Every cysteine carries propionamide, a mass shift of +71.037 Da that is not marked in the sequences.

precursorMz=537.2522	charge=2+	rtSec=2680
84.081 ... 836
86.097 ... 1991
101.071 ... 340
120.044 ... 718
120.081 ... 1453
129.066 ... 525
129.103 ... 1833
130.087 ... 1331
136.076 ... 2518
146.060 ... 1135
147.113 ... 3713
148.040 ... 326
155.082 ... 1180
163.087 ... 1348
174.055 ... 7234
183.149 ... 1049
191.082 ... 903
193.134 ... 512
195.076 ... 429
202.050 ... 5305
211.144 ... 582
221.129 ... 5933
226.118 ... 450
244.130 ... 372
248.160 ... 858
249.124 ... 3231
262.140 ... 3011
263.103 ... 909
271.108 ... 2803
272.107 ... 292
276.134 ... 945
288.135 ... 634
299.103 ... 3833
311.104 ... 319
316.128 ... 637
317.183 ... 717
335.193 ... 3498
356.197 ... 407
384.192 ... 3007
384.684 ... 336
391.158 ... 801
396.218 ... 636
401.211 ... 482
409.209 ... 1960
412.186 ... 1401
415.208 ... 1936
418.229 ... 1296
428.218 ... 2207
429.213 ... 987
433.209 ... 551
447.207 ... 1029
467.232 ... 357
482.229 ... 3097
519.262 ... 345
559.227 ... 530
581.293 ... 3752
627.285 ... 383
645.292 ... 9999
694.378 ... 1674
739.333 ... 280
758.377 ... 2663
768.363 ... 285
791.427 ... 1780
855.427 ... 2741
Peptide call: W(diox)PLYM(ox)STK (90%)
PTMs: dioxidation on W1 and oxidation on M5; Monoisotopic mass: 1072.4899 Da; Backbone bonds with an ion: 7 of 7; Source protein: Isocitrate dehydrogenase [NADP], mitochondrial (IDH2, Q04467); Taxon: Bos taurus; Residues the ladder does not order: none
Matched peaks:
| m/z | ion |
|---|---|
| 645.292 | y5 |
| 581.293 | y5-CH4SO |
| 147.113 | y1 |
| 335.193 | y3 |
| 482.229 | y4 |
| 855.427 | y7 |
| 758.377 | y6 |
| 136.076 | Y immonium |
| 428.218 | y7²⁺ |
| 86.097 | L/I immonium |
| 129.103 | y1-H2O |
| 791.427 | y7-CH4SO |
| 694.378 | y6-CH4SO |
| 130.087 | y1-NH3 |
| 418.229 | y4-CH4SO |
| 429.213 | b3 |
| 191.082 | a1 |
| 248.160 | y2 |
| 84.081 | K-NH3 immonium |
| 317.183 | y3-H2O |
| 316.128 | b2 |
| 396.218 | y7-CH4SO²⁺ |
| 288.135 | a2 |
| 627.285 | y5-H2O |

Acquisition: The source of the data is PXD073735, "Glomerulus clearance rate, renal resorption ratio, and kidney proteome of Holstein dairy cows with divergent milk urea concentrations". Sample organism: Bos taurus. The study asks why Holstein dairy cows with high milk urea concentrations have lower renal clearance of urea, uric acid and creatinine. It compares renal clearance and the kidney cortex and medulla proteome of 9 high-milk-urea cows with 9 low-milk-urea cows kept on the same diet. Experimental condition: strain: German Holstein; material: kidney cortex and medulla; medium: total mixed ration, 15% crude protein. Digest: trypsin. The mass spectrometer used for acquisition was Q Exactive HF.